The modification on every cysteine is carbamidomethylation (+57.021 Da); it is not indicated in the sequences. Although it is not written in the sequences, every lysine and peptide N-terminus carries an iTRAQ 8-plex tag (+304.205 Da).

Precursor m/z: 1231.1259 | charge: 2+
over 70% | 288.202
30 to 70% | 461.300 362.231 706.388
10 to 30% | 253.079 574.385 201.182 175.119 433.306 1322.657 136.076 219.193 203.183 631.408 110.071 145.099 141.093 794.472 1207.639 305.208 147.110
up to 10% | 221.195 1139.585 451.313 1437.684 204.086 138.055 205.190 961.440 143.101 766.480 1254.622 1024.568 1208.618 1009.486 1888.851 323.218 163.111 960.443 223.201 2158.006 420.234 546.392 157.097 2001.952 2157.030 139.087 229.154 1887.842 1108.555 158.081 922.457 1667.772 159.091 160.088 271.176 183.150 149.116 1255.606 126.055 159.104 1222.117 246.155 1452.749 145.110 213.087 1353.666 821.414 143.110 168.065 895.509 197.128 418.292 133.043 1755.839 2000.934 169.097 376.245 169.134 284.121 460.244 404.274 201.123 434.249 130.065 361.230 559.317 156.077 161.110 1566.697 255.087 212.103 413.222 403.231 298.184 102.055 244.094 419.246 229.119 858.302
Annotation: {"imm(E)": 102.055, "imm(Y)": 136.076, "internal VG": 157.097, "y1": 175.119, "internal DI-CO": 201.123, "internal DI": 229.119, "y2-NH3": 271.176, "y2": 288.202, "b1": 362.231, "y3": 403.231, "a2": 433.306, "y4": 460.244, "b2": 461.300, "a3": 546.392, "y5": 559.317, "b3": 574.385, "b4": 631.408, "y6": 706.388, "a5": 766.480, "b5": 794.472, "y7": 821.414, "b6": 895.509, "y8": 922.457, "y9": 1009.486, "b7": 1024.568, "y10": 1108.555, "b8": 1139.585, "y11": 1207.639, "prec-H2O^2": 1222.117, "b9": 1254.622, "y12": 1322.657, "b10": 1353.666, "y13": 1437.684, "b11": 1452.749, "y15": 1667.772, "b14": 1755.839, "y17": 1887.842, "y17+i": 1888.851, "y18": 2000.934, "y18+i": 2001.952}
Candidate sequences:
  GVLGYTEDDVVSTDFVGDIR: near certain, 99%
Molecular formula: C101[13C]7H169N26[15N]O38 | Monoisotopic mass: 2460.2327 Da | Precursor mass error: +1.8 ppm | Precursor neutral mass: 2460.237 Da | Residues whose order the peaks leave open: none

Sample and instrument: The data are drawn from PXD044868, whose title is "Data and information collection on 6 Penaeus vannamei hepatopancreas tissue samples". In terms of species, the sample is from Penaeus vannamei. The sample: material: hepatopancreas; treatment: white spot syndrome virus infection; time: 12 h post infection. Proteolysis: trypsin. MS instrument: Q Exactive HF.